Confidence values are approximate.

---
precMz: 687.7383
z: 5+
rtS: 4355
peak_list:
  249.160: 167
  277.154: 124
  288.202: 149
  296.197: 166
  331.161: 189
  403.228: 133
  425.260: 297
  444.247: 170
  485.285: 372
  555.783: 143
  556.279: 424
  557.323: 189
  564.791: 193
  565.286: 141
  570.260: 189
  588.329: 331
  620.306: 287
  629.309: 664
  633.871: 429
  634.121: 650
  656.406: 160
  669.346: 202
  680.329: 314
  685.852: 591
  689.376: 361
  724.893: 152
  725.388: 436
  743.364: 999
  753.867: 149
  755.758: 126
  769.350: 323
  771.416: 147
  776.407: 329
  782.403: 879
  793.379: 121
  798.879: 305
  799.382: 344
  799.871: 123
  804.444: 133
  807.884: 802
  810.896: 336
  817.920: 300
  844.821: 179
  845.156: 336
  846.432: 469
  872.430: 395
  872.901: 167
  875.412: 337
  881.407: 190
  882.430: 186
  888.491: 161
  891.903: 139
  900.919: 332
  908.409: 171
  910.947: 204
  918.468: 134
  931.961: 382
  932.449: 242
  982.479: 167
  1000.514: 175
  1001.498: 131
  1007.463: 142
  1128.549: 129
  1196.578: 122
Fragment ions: 288.202 (y2+), 425.260 (y3+), 588.329 (y4+), 725.388 (y5+), 1000.514 (y7+), 1128.549 (y8+), 564.791 (y8++), 629.309 (y9++), 685.852 (y10++), 743.364 (y11++), 807.884 (y12++), 900.919 (y14++), 331.161 (b3+), 444.247 (b4+), 557.323 (b5+), 656.406 (b6+), 771.416 (b7+), 689.376 (b13++), 724.893 (b14++), 782.403 (b15++), 817.920 (b16++), 846.432 (b17++), 910.947 (b18++), 556.279 (y8-NH3++), 620.306 (y9-H2O++), 798.879 (y12-H2O++), 799.382 (y12-NH3++), 891.903 (y14-H2O++)
Peptide: SKDILVDLGHLEGADAGEEDLEQQFHYHLR
Probability correct: 99%
Modifications: none
Chemical formula: C150H228N42O51
Calculated monoisotopic mass: 3433.6539 Da
Explained intensity: 55%
From protein: Mid1-interacting protein 1 (MID1IP1, Q9NPA3)
Location: 123-152
Taxon: Homo sapiens
Observed mass: 3433.655 Da
Order not shown by the fragments: S1-D3, L8-G13, Q24-F25, L29-R30

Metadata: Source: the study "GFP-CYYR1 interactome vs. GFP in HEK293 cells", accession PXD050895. The sample comes from Homo sapiens. Conditions of this sample: strain: HEK293; material: cell lysate; extract: GFP-Trap affinity pull-down. Proteolytic enzyme: trypsin. Note that the data were acquired on Q Exactive HF-X with HCD fragmentation.